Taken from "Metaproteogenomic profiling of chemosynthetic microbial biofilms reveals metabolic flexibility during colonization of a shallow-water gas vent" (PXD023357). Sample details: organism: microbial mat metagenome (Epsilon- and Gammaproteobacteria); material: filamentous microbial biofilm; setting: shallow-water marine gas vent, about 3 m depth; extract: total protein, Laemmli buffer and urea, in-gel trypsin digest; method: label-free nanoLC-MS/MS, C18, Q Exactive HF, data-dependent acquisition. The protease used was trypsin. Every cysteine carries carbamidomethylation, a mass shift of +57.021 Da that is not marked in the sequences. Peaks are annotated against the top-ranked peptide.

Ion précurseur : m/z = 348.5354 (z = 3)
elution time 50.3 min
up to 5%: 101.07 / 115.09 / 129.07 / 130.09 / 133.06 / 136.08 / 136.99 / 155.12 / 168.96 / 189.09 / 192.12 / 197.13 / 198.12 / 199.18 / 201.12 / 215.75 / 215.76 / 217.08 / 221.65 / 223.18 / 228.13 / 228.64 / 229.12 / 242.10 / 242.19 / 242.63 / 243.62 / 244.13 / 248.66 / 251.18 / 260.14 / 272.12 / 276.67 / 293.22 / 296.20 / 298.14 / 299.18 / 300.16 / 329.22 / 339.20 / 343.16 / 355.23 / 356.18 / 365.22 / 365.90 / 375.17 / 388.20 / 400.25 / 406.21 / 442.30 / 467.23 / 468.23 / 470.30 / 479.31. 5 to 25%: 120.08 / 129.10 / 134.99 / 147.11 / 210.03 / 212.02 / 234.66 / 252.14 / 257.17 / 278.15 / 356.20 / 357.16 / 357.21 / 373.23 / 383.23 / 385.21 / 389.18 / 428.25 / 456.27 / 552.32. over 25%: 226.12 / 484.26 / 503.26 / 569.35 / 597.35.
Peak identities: 147.11: y1 +K; 278.15: y2 +M; 406.21: y3 +Q; 503.26: y4 +P; 252.14: y4(2+); 242.19: b2 +LK; 357.21: b3 +D; 470.30: b4 +L; 129.10: y1-18; 130.09: y1-17; 260.14: y2-18; 388.20: y3-18; 389.18: y3-17; 243.62: y4-17(2+); 339.20: b3-18; 329.22: a3; 442.30: a4; 101.07: imm. Q
Call: LKDLAPQMK
Conf.: probable, 90%
Chemical formula: C46H82N12O13S; Calculated mass: 1042.5845 Da; Error: -0.1 ppm; Explained intensity: 18%; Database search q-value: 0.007; Order not shown by the fragments: L1-K2